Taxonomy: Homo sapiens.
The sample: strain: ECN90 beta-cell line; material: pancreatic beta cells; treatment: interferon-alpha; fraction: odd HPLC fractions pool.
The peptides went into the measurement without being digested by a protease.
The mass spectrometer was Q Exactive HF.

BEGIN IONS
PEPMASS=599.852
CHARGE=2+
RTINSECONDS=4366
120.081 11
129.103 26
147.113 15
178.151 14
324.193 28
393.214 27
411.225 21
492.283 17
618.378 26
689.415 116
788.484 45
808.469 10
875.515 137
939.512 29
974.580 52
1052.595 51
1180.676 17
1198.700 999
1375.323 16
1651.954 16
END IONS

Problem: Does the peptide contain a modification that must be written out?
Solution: Yes. The peptide carries the following: cyclisation to pyroglutamate on the N-terminus.

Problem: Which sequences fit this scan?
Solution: (pyro)-QIVSVAARMLK, confident, 99%

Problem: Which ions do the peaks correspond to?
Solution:
147.113,y1
618.378,y5
689.415,y6
788.484,y7
875.515,y8
974.580,y9
324.193,b3
411.225,b4
808.469,b8
939.512,b9
1052.595,b10
129.103,y1-H2O
393.214,b4-H2O
492.283,b5-H2O
1198.700,p